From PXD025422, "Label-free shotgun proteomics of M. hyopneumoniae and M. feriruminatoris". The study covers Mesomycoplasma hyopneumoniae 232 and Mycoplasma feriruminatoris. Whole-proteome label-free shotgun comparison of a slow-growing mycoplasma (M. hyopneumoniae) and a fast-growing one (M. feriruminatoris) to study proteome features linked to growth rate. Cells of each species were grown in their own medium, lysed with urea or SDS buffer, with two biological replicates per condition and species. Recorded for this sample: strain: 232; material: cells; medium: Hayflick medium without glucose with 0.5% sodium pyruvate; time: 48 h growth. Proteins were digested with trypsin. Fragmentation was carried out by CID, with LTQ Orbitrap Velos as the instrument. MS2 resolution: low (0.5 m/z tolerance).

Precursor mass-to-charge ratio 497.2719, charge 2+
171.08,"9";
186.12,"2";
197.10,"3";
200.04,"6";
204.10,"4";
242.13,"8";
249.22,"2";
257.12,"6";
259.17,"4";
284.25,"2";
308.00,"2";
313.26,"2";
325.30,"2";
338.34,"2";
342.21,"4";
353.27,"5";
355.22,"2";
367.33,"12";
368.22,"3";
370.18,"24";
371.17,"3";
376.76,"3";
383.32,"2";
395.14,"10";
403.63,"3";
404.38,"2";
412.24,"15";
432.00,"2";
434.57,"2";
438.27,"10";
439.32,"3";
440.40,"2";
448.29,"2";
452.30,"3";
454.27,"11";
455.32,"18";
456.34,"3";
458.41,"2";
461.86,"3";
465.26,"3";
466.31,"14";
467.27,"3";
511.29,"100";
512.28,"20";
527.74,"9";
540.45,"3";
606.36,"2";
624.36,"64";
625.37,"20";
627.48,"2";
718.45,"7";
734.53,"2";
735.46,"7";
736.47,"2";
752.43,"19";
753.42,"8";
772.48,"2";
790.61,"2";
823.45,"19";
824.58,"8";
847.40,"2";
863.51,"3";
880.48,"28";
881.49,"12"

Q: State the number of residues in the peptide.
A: 10 amino acid residues.

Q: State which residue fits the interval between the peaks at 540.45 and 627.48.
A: A residue mass of 87.03, that of serine (S), matches the observed gap of 87.03.

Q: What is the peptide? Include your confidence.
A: LGAQIGSYGK
Match confidence: high, 99%
Could also be: none close

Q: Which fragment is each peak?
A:
b2	171.08
y2	204.10
b3	242.13
a4	342.21
b4-17	353.27
y3	367.33
y3 isotope	368.22
b4	370.18
b4 isotope	371.17
y7^2	376.76
y8^2	412.24
y4	454.27
a5	455.32
b5-18	465.26
b5-17	466.31
b5-17 isotope	467.27
y5	511.29
y5 isotope	512.28
b6	540.45
y6-18	606.36
y6	624.36
y6 isotope	625.37
b7	627.48
y7-17	735.46
y7-17 isotope	736.47
y7	752.43
y7 isotope	753.42
b8-18	772.48
y8	823.45
y8 isotope	824.58
y9-17	863.51
y9	880.48
y9 isotope	881.49